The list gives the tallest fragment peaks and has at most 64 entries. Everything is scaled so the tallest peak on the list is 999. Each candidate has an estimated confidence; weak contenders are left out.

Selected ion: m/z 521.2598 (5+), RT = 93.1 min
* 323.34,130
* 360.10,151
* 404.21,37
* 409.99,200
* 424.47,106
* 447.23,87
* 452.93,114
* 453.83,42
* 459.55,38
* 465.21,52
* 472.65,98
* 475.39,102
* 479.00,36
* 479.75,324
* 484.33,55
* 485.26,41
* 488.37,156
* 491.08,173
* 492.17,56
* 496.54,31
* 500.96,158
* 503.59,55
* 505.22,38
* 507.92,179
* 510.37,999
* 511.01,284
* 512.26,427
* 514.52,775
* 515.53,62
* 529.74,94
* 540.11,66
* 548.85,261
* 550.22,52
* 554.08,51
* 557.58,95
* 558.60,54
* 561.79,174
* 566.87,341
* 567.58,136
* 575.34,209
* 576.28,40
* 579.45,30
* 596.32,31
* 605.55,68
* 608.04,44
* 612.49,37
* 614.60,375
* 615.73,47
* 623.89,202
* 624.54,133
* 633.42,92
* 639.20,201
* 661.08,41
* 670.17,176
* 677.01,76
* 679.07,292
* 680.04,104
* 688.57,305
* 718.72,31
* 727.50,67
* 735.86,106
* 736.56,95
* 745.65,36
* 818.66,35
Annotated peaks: 510.37 b5++, 614.60 y10++, 566.87 b6++, 688.57 y6+, 679.07 y11++, 548.85 y9++, 575.34 y5+, 623.89 b7++, 488.37 y4+, 360.10 y3+ or b2++, 452.93 b4++, 735.86 y12++, 424.47 b3++, 576.28 y5+ 13C
Peptide matches:
1. (+229.16)-K(+229.16)MEGDLNEMEIQLSQANR plus a calcium ion in place of two protons (+37.947 Da), site not determined [probable]
Measured neutral mass: 2601.263 Da

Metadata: Sampled organism(s): Mus musculus. Experimental condition: strain: Diversity Outbred; material: heart; mixed in run: 10 mice of ages 6, 12 and 18 months, both sexes. enzyme=trypsin. The mass spectrometer used was Orbitrap Fusion, with CID as the fragmentation method. Low-resolution MS/MS; allow 0.5 m/z on fragment masses.